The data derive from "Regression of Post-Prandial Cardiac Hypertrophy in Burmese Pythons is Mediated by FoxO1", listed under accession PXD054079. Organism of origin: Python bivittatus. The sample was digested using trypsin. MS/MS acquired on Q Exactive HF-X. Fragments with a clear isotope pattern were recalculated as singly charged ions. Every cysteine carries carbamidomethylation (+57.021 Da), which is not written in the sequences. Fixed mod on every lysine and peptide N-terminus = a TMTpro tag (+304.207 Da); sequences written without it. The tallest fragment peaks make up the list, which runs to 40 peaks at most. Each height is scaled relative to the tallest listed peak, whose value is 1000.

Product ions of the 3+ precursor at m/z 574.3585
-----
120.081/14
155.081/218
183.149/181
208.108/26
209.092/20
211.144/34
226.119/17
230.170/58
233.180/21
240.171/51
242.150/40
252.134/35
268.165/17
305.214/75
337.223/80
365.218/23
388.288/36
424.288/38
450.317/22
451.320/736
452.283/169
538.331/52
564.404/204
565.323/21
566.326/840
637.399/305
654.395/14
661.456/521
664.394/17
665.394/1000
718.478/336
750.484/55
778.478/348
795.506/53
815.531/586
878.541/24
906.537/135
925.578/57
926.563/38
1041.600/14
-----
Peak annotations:
mz,ion
451.32,y1
564.40,y2
661.46,y3
718.48,y4
815.53,y5
452.28,b1
566.33,b2
665.39,b3
778.48,b4
906.54,b5
926.56,y6-NH3
424.29,a1
538.33,a2
637.40,a3
750.48,a4
878.54,a5
155.08,int(PG)
183.15,int(PI-CO)
211.14,int(PI)
226.12,int(QP)
242.15,int(IQ)
252.13,int(PGP)
268.17,int(GPI)
365.22,int(PGPI)
120.08,imm F
305.21,tag ion
Peptide candidates:
- FNVIQPGPIK (99%)
Mods: only the fixed ones
Elemental formula: C69[13C]14H135N15[15N]4O19
Calculated mass: 1720.0533 Da
Matched intensity: 93%
Backbone bonds with an ion: 9 of 9
Protein match: 2,4-dienoyl-CoA reductase [(3E)-enoyl-CoA-producing], mitochondrial (DECR1, A0A9F2RAS1)
Protein positions: 236-245
Organism: Python bivittatus